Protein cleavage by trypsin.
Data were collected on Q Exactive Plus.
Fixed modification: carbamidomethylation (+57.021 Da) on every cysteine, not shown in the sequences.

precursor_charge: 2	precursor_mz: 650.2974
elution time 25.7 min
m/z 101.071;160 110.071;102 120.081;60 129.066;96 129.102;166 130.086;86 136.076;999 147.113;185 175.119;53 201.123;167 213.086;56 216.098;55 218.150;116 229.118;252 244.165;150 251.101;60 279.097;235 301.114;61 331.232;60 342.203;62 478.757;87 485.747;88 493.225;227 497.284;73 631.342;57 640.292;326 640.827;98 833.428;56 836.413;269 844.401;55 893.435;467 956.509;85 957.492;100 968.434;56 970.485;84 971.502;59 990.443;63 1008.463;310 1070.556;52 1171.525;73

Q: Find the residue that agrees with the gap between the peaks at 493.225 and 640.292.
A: Gap of 147.067 observed, consistent with residue mass 147.068 for phenylalanine (F).

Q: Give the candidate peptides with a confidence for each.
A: GAYDGPVFGSSDK (0.99)

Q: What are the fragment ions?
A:
| m/z | ion |
|---|---|
| 101.071 | a2 |
| 120.081 | immonium F |
| 129.066 | b2 |
| 129.102 | y1-H2O |
| 130.086 | y1-NH3 |
| 136.076 | immonium Y |
| 147.113 | y1 |
| 251.101 | internal-YD-CO |
| 279.097 | internal-YD |
| 493.225 | y5 |
| 640.292 | y6 |
| 836.413 | y8 |
| 893.435 | y9 |
| 990.443 | y10-H2O |
| 1008.463 | y10 |
| 1171.525 | y11 |